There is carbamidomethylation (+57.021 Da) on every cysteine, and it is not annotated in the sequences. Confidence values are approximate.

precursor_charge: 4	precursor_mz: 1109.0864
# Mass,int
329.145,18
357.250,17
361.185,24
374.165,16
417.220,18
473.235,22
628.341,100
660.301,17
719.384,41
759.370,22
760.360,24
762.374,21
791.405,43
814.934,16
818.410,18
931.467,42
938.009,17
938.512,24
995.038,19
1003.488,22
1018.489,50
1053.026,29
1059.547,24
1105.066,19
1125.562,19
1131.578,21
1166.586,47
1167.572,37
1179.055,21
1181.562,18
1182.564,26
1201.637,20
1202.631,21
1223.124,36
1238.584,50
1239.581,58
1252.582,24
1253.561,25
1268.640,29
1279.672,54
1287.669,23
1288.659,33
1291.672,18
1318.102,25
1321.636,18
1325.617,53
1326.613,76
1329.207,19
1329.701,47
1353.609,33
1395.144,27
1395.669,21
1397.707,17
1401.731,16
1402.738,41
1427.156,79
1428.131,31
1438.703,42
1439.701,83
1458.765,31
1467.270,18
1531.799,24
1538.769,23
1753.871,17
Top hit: VFAENKEIQKLAEQFVLLNLVYETTDKHLSPDGQYVPR selected as M+1
Probability correct: 0.90
Mods: none
Calculated mass: 4431.3115 Da
Species: Homo sapiens
Precursor neutral mass: 4432.316 Da (M+1 peak)
Residues whose order the peaks leave open: V1-E7, I8-Q9, K10-Q14, N19-L20, Y22-K27, P31-D32, G33-R38
Ion assignments:
int AEQ 329.145
int PDGQYV 660.301
y6+ 719.384
b14++ 814.934
b7+ 818.410
y8+ 931.467
b16++ 938.009
b16++ 13C 938.512
y17++ 1003.488
y9+ 1018.489
y18++ 1053.026
b9+ 1059.547
y10+ 1131.578
y20++ 1166.586
y21++ 1223.124
y11+ 1268.640
y22++ 1279.672
y23++ 1329.207
y23++ 13C 1329.701
y24++ 1402.738

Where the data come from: This one is from Homo sapiens. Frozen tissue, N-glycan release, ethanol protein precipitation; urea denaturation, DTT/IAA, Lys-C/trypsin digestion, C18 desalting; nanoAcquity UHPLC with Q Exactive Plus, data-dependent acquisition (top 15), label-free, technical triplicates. Digestion: trypsin. The peptide ions were fragmented by HCD.